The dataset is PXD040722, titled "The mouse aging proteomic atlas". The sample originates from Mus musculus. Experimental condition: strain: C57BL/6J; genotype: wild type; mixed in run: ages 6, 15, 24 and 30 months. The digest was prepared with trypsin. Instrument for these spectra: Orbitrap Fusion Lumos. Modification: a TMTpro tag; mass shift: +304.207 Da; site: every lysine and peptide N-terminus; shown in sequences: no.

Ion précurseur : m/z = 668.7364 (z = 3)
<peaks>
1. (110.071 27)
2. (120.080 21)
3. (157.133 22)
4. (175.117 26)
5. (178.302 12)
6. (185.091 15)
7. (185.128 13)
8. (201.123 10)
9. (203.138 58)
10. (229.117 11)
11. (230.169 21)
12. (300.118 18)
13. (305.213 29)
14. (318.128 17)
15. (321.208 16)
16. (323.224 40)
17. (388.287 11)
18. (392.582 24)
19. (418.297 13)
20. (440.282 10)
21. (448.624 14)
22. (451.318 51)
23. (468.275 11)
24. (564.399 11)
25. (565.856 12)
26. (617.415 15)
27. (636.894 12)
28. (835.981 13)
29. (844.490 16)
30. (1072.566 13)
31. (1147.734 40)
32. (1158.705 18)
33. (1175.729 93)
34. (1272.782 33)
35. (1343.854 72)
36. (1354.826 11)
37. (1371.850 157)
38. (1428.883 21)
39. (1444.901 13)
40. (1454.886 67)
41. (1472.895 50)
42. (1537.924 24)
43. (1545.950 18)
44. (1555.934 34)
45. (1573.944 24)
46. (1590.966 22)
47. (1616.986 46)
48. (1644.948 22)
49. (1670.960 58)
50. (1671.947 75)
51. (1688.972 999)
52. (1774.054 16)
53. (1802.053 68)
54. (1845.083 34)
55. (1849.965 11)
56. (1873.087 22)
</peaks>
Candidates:
1. RRPPGPPLPVTTDLAL [firm, 99%]
Modifications: only the fixed ones; Formula: C85[13C]7H155N23[15N]2O24; Calculated mass: 2003.1852 Da; Bonds covered: 9 of 15; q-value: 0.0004
Ion assignments: 185.128 [y2-H2O], 201.123 [internal VT], 203.138 [y2], 229.117 [internal DL], 300.118 [internal TTD-H2O], 305.213 [cleaved tag], 318.128 [internal TTD], 617.415 [b2], 636.894 [b9++], 835.981 [b13-H2O++], 1147.734 [a8], 1158.705 [b8-NH3], 1175.729 [b8], 1272.782 [b9], 1343.854 [a10], 1354.826 [b10-NH3], 1371.850 [b10], 1444.901 [a11], 1454.886 [b11-H2O], 1472.895 [b11], 1545.950 [a12], 1555.934 [b12-H2O], 1573.944 [b12], 1670.960 [b13-H2O], 1671.947 [b13-NH3], 1688.972 [b13], 1774.054 [a14], 1802.053 [b14], 1873.087 [b15]